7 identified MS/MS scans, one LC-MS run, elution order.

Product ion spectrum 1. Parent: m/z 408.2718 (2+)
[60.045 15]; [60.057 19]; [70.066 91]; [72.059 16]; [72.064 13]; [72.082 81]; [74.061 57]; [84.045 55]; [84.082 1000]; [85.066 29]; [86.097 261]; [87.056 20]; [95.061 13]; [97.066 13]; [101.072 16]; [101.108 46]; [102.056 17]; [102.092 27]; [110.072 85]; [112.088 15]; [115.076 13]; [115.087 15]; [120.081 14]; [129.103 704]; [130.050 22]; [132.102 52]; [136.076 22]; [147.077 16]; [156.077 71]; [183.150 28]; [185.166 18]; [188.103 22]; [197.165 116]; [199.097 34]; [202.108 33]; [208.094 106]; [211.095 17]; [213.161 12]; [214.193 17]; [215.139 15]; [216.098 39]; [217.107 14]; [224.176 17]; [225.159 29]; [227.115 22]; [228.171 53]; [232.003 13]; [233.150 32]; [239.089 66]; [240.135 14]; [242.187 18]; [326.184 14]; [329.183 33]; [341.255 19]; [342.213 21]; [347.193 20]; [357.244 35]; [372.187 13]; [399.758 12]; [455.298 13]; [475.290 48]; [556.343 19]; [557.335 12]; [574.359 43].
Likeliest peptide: KIVKNTL
Conf.: 99%
Peak annotations:
[60.045 15] ?; [60.057 19] ?; [70.066 91] ?; [72.059 16] ?; [72.064 13] ?; [72.082 81] immonium V; [74.061 57] immonium T; [84.045 55] ?; [84.082 1000] immonium K-NH3; [85.066 29] ?; [86.097 261] immonium L/I; [87.056 20] immonium N; [95.061 13] ?; [97.066 13] ?; [101.072 16] ?; [101.108 46] a1; [102.056 17] ?; [102.092 27] ?; [110.072 85] ?; [112.088 15] ?; [115.076 13] ?; [115.087 15] ?; [120.081 14] ?; [129.103 704] ?; [130.050 22] ?; [132.102 52] y1; [136.076 22] ?; [147.077 16] ?; [156.077 71] ?; [183.150 28] ?; [185.166 18] ?; [188.103 22] ?; [197.165 116] ?; [199.097 34] ?; [202.108 33] ?; [208.094 106] ?; [211.095 17] ?; [213.161 12] ?; [214.193 17] a2; [215.139 15] y2-H2O; [216.098 39] ?; [217.107 14] ?; [224.176 17] b2-H2O; [225.159 29] b2-NH3; [227.115 22] ?; [228.171 53] ?; [232.003 13] ?; [233.150 32] y2; [239.089 66] ?; [240.135 14] ?; [242.187 18] b2; [326.184 14] ?; [329.183 33] y3-H2O; [341.255 19] b3; [342.213 21] int. VKN; [347.193 20] y3; [357.244 35] ?; [372.187 13] ?; [399.758 12] prec-NH3(2+); [455.298 13] int. IVKN; [475.290 48] y4; [556.343 19] y5-H2O; [557.335 12] y5-NH3; [574.359 43] y5.

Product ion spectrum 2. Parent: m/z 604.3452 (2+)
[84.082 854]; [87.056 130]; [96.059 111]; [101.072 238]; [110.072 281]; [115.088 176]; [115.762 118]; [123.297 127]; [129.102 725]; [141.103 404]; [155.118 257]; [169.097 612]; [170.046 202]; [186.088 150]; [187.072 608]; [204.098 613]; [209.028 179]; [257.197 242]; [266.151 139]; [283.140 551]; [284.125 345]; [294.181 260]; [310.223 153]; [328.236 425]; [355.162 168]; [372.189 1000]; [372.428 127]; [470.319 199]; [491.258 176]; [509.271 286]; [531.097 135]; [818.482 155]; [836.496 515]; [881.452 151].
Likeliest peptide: KKAPPVSQPANA
Conf.: 90%
Peak annotations:
[84.082 854] immonium K-NH3; [87.056 130] immonium N; [96.059 111] ?; [101.072 238] immonium Q; [110.072 281] ?; [115.088 176] ?; [115.762 118] ?; [123.297 127] ?; [129.102 725] ?; [141.103 404] ?; [155.118 257] ?; [169.097 612] ?; [170.046 202] ?; [186.088 150] y2-H2O; [187.072 608] y2-NH3; [204.098 613] y2; [209.028 179] ?; [257.197 242] b2; [266.151 139] int. APP; [283.140 551] int. PAN; [284.125 345] ?; [294.181 260] int. PPV; [310.223 153] b3-H2O; [328.236 425] b3; [355.162 168] y4-NH3; [372.189 1000] y4; [372.428 127] ?; [470.319 199] ?; [491.258 176] ?; [509.271 286] int. PPVSQ; [531.097 135] ?; [818.482 155] b8-H2O; [836.496 515] b8; [881.452 151] ?.

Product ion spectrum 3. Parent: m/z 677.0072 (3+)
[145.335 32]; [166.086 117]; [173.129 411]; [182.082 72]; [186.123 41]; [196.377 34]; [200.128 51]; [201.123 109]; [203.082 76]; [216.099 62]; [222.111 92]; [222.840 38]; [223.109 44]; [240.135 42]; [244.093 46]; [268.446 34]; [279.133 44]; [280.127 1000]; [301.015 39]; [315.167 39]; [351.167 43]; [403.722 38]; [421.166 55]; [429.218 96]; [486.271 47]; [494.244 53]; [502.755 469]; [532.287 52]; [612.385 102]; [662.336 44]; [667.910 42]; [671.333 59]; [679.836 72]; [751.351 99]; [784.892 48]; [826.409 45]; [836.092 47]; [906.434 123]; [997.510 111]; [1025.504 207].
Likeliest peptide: TVNEARPQEPRSGGGGRGGF
Conf.: 90%
Peak annotations:
[145.335 32] ?; [166.086 117] y1; [173.129 411] a2; [182.082 72] ?; [186.123 41] ?; [196.377 34] ?; [200.128 51] ?; [201.123 109] b2; [203.082 76] ?; [216.099 62] int. NE-CO; [222.111 92] ?; [222.840 38] ?; [223.109 44] y2; [240.135 42] ?; [244.093 46] int. NE; [268.446 34] ?; [279.133 44] ?; [280.127 1000] y3; [301.015 39] ?; [315.167 39] b3; [351.167 43] ?; [403.722 38] ?; [421.166 55] ?; [429.218 96] ?; [486.271 47] ?; [494.244 53] y11-NH3(2+); [502.755 469] y11(2+); [532.287 52] ?; [612.385 102] ?; [662.336 44] ?; [667.910 42] ?; [671.333 59] prec-NH3(3+); [679.836 72] y14(2+); [751.351 99] y9; [784.892 48] y16-NH3(2+); [826.409 45] ?; [836.092 47] ?; [906.434 123] y18-NH3(2+); [997.510 111] a9; [1025.504 207] b9.

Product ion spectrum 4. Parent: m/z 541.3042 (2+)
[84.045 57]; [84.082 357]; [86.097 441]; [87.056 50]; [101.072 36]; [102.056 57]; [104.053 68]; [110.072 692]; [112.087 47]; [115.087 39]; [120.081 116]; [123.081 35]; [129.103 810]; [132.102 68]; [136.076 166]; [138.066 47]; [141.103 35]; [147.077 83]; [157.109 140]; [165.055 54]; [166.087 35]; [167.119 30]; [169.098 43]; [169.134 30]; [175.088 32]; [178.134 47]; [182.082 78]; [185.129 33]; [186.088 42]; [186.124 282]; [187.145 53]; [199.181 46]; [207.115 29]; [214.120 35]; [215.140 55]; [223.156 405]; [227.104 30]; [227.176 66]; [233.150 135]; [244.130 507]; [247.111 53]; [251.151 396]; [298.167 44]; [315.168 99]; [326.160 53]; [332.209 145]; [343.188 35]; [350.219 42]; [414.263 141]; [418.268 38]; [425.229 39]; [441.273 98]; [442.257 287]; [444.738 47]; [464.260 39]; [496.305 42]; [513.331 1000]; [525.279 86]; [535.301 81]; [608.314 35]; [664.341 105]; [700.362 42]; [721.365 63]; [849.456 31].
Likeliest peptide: HLVNAEGKTL
Conf.: 99%
Peak annotations:
[84.045 57] immonium E-H2O; [84.082 357] immonium K-NH3; [86.097 441] immonium L/I; [87.056 50] immonium N; [101.072 36] ?; [102.056 57] immonium E; [104.053 68] ?; [110.072 692] immonium H; [112.087 47] ?; [115.087 39] ?; [120.081 116] ?; [123.081 35] ?; [129.103 810] ?; [132.102 68] y1; [136.076 166] ?; [138.066 47] ?; [141.103 35] ?; [147.077 83] ?; [157.109 140] ?; [165.055 54] ?; [166.087 35] ?; [167.119 30] ?; [169.098 43] ?; [169.134 30] ?; [175.088 32] ?; [178.134 47] ?; [182.082 78] ?; [185.129 33] ?; [186.088 42] ?; [186.124 282] ?; [187.145 53] ?; [199.181 46] ?; [207.115 29] ?; [214.120 35] ?; [215.140 55] y2-H2O; [223.156 405] a2; [227.104 30] ?; [227.176 66] ?; [233.150 135] y2; [244.130 507] ?; [247.111 53] ?; [251.151 396] b2; [298.167 44] ?; [315.168 99] int. EGK; [326.160 53] ?; [332.209 145] b3-H2O; [343.188 35] ?; [350.219 42] b3; [414.263 141] ?; [418.268 38] y4; [425.229 39] b8(2+); [441.273 98] ?; [442.257 287] ?; [444.738 47] ?; [464.260 39] b4; [496.305 42] ?; [513.331 1000] ?; [525.279 86] ?; [535.301 81] b5; [608.314 35] ?; [664.341 105] b6; [700.362 42] ?; [721.365 63] b7; [849.456 31] b8.

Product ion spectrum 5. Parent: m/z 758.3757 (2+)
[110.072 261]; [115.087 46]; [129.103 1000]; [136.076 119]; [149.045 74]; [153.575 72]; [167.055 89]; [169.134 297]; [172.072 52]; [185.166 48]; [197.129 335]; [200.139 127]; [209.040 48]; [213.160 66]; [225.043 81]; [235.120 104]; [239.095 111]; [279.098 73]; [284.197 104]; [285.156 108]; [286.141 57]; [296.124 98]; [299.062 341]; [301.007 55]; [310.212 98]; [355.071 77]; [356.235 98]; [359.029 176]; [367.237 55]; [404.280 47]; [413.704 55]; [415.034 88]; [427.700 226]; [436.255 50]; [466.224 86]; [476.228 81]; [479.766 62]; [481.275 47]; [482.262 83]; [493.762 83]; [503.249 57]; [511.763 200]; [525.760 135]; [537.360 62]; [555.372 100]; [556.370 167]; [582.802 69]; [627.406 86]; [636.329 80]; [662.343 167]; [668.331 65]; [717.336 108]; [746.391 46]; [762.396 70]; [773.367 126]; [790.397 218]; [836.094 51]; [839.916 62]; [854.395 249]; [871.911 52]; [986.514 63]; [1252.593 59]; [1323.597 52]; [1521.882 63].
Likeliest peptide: KAM(+15.99)GGQQHPVLGNY
Conf.: 90%
Peak annotations:
[110.072 261] immonium H; [115.087 46] ?; [129.103 1000] ?; [136.076 119] immonium Y; [149.045 74] ?; [153.575 72] ?; [167.055 89] ?; [169.134 297] ?; [172.072 52] ?; [185.166 48] ?; [197.129 335] ?; [200.139 127] b2; [209.040 48] ?; [213.160 66] ?; [225.043 81] ?; [235.120 104] ?; [239.095 111] ?; [279.098 73] y2-NH3; [284.197 104] ?; [285.156 108] int. LGN; [286.141 57] ?; [296.124 98] y2; [299.062 341] ?; [301.007 55] ?; [310.212 98] int. PVL; [355.071 77] ?; [356.235 98] ?; [359.029 176] ?; [367.237 55] int. PVLG; [404.280 47] ?; [413.704 55] ?; [415.034 88] ?; [427.700 226] b8(2+); [436.255 50] ?; [466.224 86] y4; [476.228 81] b9(2+); [479.766 62] ?; [481.275 47] int. PVLGN; [482.262 83] ?; [493.762 83] ?; [503.249 57] ?; [511.763 200] ?; [525.760 135] b10(2+); [537.360 62] ?; [555.372 100] ?; [556.370 167] ?; [582.802 69] ?; [627.406 86] ?; [636.329 80] ?; [662.343 167] y6; [668.331 65] ?; [717.336 108] b7; [746.391 46] ?; [762.396 70] ?; [773.367 126] ?; [790.397 218] b8-CH4SO; [836.094 51] ?; [839.916 62] ?; [854.395 249] b8; [871.911 52] ?; [986.514 63] b10-CH4SO; [1252.593 59] ?; [1323.597 52] ?; [1521.882 63] ?.

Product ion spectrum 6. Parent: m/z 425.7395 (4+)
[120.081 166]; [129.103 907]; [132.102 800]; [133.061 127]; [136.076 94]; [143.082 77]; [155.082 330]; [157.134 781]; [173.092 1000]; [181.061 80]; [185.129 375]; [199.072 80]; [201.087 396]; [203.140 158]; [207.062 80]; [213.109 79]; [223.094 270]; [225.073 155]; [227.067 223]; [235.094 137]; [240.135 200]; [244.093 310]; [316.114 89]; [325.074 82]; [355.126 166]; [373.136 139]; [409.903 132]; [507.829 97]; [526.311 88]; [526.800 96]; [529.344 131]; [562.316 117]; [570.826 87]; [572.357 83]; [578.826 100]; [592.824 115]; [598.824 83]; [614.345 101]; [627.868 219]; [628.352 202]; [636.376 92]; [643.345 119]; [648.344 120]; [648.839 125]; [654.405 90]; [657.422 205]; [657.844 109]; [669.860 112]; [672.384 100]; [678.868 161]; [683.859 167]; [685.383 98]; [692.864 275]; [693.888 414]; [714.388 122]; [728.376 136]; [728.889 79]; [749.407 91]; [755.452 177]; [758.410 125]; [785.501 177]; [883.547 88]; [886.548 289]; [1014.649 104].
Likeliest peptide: LAEDQEKTKQRVAAL
Conf.: 99%
Peak annotations:
[120.081 166] ?; [129.103 907] ?; [132.102 800] y1; [133.061 127] ?; [136.076 94] ?; [143.082 77] ?; [155.082 330] ?; [157.134 781] a2; [173.092 1000] ?; [181.061 80] ?; [185.129 375] b2; [199.072 80] ?; [201.087 396] ?; [203.140 158] y2; [207.062 80] ?; [213.109 79] ?; [223.094 270] ?; [225.073 155] ?; [227.067 223] ?; [235.094 137] ?; [240.135 200] ?; [244.093 310] ?; [316.114 89] int. AED; [325.074 82] ?; [355.126 166] int. EDQ-H2O; [373.136 139] int. EDQ; [409.903 132] ?; [507.829 97] y9(2+); [526.311 88] ?; [526.800 96] ?; [529.344 131] y5; [562.316 117] ?; [570.826 87] ?; [572.357 83] ?; [578.826 100] ?; [592.824 115] ?; [598.824 83] ?; [614.345 101] ?; [627.868 219] y11-NH3(2+); [628.352 202] ?; [636.376 92] y11(2+); [643.345 119] ?; [648.344 120] ?; [648.839 125] ?; [654.405 90] ?; [657.422 205] ?; [657.844 109] ?; [669.860 112] ?; [672.384 100] ?; [678.868 161] ?; [683.859 167] ?; [685.383 98] y12-NH3(2+); [692.864 275] ?; [693.888 414] y12(2+); [714.388 122] ?; [728.376 136] ?; [728.889 79] ?; [749.407 91] b13(2+); [755.452 177] ?; [758.410 125] y13(2+); [785.501 177] y7; [883.547 88] ?; [886.548 289] y8; [1014.649 104] y9.

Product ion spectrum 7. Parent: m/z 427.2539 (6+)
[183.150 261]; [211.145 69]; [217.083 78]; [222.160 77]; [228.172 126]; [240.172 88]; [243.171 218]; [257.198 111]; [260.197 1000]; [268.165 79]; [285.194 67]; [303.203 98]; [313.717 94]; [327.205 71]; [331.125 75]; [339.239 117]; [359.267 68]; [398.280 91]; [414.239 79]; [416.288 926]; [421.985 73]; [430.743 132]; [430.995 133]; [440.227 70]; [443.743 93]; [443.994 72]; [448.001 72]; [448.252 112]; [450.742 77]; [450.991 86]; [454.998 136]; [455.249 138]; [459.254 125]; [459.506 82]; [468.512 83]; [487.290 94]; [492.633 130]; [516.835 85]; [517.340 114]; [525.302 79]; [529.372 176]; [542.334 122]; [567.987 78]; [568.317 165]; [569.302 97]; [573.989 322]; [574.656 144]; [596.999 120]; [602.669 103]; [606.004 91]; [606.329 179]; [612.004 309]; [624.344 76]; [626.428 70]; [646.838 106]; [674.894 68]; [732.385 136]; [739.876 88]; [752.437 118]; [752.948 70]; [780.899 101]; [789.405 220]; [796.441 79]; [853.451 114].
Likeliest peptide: KKVADKQIRIEGHTDNVPIGVKL
Conf.: 90%
Peak annotations:
[183.150 261] int. PI-CO; [211.145 69] int. PI; [217.083 78] int. TD; [222.160 77] ?; [228.172 126] int. KV; [240.172 88] b2-NH3; [243.171 218] y2-NH3; [257.198 111] b2; [260.197 1000] y2; [268.165 79] int. PIG; [285.194 67] int. GVK; [303.203 98] ?; [313.717 94] y6(2+); [327.205 71] b6-NH3(2+); [331.125 75] int. TDN; [339.239 117] b3-NH3; [359.267 68] y3; [398.280 91] y4-H2O; [414.239 79] int. KVAD; [416.288 926] y4; [421.985 73] ?; [430.743 132] ?; [430.995 133] ?; [440.227 70] ?; [443.743 93] ?; [443.994 72] ?; [448.001 72] ?; [448.252 112] ?; [450.742 77] ?; [450.991 86] ?; [454.998 136] ?; [455.249 138] ?; [459.254 125] ?; [459.506 82] ?; [468.512 83] ?; [487.290 94] ?; [492.633 130] ?; [516.835 85] ?; [517.340 114] ?; [525.302 79] b5-NH3; [529.372 176] y5; [542.334 122] b5; [567.987 78] ?; [568.317 165] ?; [569.302 97] ?; [573.989 322] b15(3+); [574.656 144] ?; [596.999 120] ?; [602.669 103] ?; [606.004 91] ?; [606.329 179] ?; [612.004 309] b16(3+); [624.344 76] ?; [626.428 70] y6; [646.838 106] ?; [674.894 68] ?; [732.385 136] ?; [739.876 88] ?; [752.437 118] b13(2+); [752.948 70] ?; [780.899 101] ?; [789.405 220] ?; [796.441 79] ?; [853.451 114] ?.

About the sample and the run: Taxon: Nitrospira moscoviensis. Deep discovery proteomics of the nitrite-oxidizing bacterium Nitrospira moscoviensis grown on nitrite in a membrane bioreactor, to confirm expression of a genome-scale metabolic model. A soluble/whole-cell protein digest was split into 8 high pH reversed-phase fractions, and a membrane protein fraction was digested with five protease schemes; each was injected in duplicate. Sample conditions: strain: M-1; genome: NZ_CP011801.1; material: cells; medium: NOB mineral salts medium with nitrite; setting: membrane bioreactor, steady state; extract: membrane protein fraction (DDM solubilised). Proteolysis was carried out with chymotrypsin. Which instrument? Q Exactive.